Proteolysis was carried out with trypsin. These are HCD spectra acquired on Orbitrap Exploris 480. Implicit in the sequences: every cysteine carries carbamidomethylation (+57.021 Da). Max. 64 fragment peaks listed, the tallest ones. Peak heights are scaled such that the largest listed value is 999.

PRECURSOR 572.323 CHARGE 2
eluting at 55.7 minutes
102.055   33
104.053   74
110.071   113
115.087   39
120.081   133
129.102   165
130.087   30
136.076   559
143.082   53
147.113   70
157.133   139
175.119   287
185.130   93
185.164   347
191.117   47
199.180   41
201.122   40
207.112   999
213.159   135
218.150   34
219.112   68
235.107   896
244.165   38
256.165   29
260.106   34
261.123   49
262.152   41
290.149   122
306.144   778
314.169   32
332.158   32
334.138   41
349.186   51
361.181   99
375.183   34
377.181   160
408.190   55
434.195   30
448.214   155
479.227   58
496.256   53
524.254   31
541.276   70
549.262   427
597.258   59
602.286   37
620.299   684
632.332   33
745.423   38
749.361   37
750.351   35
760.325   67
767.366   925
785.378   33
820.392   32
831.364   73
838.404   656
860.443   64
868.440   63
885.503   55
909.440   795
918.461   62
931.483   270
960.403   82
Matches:
1. VIADLNGQSVK	90%
PTMs: none | Molecular formula: C49H86N14O17 | Calculated monoisotopic mass: 1142.6295 Da | Matched intensity: 11% | Backbone bonds with an ion: 5 of 10 | Neutral mass: 1142.631 Da | Residues whose order the peaks leave open: V1-I2, N6-V10
Fragment assignments:
y1-H2O: 129.102
y1-NH3: 130.087
y1: 147.113
a2: 185.164
b2: 213.159
y6: 632.332
y7: 745.423
y8: 860.443
y9: 931.483
Probably mixed in: AYAAFATSADR/2 at m/z 572.27, with y1 175.119, b2 235.107, b3 306.144, y3 361.181, b4 377.181, y4 448.214, y5 549.262, y6 620.299, y7 767.366, y8 838.404, y9 909.440